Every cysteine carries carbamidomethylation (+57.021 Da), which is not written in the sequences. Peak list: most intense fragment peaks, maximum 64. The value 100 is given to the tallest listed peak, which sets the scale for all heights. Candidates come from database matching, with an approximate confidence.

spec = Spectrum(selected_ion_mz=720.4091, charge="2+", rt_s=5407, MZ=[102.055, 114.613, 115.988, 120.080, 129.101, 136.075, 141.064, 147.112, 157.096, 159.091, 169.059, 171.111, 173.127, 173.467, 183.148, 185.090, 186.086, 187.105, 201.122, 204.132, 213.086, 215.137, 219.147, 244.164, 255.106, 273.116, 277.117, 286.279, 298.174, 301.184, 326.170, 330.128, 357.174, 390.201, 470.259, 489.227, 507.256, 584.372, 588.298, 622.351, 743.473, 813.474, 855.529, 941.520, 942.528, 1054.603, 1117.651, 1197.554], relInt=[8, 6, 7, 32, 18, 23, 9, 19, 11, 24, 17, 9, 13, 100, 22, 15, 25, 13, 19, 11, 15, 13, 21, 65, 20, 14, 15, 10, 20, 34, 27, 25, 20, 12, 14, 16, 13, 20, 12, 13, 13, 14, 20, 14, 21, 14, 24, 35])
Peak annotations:
147.112 y1
244.164 y2
813.474 y7
941.520 y8
1054.603 y9
186.086 b2
273.116 b3
129.101 y1-H2O
169.059 b2-NH3
255.106 b3-H2O
326.170 int. LDP
357.174 int. LQD
470.259 int. LLQD
Call: GQSLLQDLILDPK
Conf.: almost certain
Elemental formula: C64H110N16O21
Calculated mass: 1438.8031 Da
Bond coverage: 7 of 12
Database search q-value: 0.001

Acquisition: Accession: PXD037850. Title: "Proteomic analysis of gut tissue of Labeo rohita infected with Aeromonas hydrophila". The specimen is from Labeo rohita. Sample details: material: intestine tissue; treatment: vehicle (PBS injection); time: 48 hours post infection. Digestion: trypsin. Measured on Orbitrap Fusion (HCD).